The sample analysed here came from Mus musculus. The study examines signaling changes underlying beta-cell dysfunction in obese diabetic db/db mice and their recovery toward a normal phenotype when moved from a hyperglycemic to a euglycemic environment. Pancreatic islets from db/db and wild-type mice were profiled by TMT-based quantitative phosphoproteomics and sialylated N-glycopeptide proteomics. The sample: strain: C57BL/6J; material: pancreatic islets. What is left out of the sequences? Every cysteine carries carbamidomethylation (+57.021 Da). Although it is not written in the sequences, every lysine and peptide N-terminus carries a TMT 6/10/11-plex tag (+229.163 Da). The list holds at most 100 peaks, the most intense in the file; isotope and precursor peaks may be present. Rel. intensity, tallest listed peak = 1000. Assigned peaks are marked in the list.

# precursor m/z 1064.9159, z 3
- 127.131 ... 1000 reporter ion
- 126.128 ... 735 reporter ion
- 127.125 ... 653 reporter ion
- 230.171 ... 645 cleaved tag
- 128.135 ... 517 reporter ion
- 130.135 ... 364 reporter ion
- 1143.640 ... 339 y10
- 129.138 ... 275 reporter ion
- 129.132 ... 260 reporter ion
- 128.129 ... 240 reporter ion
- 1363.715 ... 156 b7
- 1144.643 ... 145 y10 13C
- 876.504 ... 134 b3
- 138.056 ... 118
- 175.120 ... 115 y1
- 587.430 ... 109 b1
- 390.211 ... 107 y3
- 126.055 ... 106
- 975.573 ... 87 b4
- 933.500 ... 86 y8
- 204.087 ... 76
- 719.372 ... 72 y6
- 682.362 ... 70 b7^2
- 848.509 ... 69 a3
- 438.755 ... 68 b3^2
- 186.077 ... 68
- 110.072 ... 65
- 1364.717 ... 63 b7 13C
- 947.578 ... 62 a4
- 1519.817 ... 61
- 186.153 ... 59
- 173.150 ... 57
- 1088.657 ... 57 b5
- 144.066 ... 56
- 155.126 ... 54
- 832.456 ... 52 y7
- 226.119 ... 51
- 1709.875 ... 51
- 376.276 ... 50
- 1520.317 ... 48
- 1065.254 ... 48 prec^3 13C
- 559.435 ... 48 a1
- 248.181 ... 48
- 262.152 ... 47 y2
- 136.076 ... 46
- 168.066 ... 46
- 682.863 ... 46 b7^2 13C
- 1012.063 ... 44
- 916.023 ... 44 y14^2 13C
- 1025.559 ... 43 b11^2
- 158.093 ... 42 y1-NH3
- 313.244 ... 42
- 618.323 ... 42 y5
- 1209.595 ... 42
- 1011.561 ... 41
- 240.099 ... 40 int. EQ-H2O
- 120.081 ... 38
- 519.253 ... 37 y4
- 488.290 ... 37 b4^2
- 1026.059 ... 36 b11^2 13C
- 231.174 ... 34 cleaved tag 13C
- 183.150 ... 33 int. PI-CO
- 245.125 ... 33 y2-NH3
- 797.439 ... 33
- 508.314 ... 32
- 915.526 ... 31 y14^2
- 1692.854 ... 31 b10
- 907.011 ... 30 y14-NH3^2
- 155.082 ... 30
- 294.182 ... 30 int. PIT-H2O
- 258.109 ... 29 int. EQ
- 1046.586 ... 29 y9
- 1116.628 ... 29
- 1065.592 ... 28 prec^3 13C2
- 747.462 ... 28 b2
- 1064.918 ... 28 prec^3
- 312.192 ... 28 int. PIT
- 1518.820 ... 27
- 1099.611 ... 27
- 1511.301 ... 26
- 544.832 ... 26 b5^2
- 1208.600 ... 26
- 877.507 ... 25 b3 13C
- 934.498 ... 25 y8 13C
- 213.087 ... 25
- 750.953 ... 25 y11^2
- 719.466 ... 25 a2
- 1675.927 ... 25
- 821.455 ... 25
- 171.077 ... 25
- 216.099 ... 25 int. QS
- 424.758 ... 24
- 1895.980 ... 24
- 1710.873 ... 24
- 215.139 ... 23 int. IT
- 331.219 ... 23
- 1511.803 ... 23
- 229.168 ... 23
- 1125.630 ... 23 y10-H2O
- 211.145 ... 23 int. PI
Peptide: KCEVLCN(deam)QSNKPITLTVEQSR (99%)
Calculated monoisotopic mass: 3191.7251 Da | Error: +0.2 ppm | Protein: Transmembrane 9 superfamily member 4 (Tm9sf4, Q8BH24) | Location: 99-119 | Neutral mass: 3191.726 Da | Residues the ladder does not order: C6-N7, Q8-N10